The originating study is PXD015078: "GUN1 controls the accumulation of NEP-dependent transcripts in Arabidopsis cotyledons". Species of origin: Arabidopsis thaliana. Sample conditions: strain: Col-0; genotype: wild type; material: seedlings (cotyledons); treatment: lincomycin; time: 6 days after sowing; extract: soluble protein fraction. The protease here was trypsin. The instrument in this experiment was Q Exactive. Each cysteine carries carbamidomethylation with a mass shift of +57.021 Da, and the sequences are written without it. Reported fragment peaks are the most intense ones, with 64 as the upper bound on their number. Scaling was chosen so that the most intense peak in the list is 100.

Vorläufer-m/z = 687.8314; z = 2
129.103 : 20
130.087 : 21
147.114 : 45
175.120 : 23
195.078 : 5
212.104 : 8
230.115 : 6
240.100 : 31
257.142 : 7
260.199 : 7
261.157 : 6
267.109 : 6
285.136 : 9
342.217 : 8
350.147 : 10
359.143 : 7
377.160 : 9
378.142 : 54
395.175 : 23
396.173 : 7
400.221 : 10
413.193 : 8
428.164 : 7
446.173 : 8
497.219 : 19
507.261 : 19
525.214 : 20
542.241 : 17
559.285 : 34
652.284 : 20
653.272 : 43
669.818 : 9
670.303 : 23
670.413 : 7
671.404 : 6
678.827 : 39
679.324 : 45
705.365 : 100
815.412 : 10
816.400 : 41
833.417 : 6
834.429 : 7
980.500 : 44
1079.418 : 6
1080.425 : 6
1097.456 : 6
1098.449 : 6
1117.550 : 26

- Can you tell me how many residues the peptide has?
  11 residues long.

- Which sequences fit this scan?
  QEHFQPTCSIK (prob. 99%)

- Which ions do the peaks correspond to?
  705.365 y6, 378.142 b3-NH3, 679.324 precursor-NH3²⁺, 147.114 y1, 980.500 y8, 653.272 b5-NH3, 816.400 y7-NH3, 678.827 precursor-H2O²⁺, 559.285 y9²⁺, 240.100 b2-H2O, 1117.550 y9, 395.175 b3, 670.303 b5, 130.087 y1-NH3, 129.103 y1-H2O, 525.214 b4-NH3, 652.284 b5-H2O, 507.261 y4, 542.241 b4, 815.412 y7-H2O, 285.136 internal-HF, 377.160 b3-H2O, 446.173 internal-PTCS, 359.143 internal-PTC, 257.142 internal-HF-CO, 260.199 y2, 267.109 internal-EH, 1098.449 b9-NH3, 1097.456 b9-H2O, 230.115 a2, 833.417 y7

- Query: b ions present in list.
  b3, b4 and b5.

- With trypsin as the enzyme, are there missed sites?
  Missed sites: 0.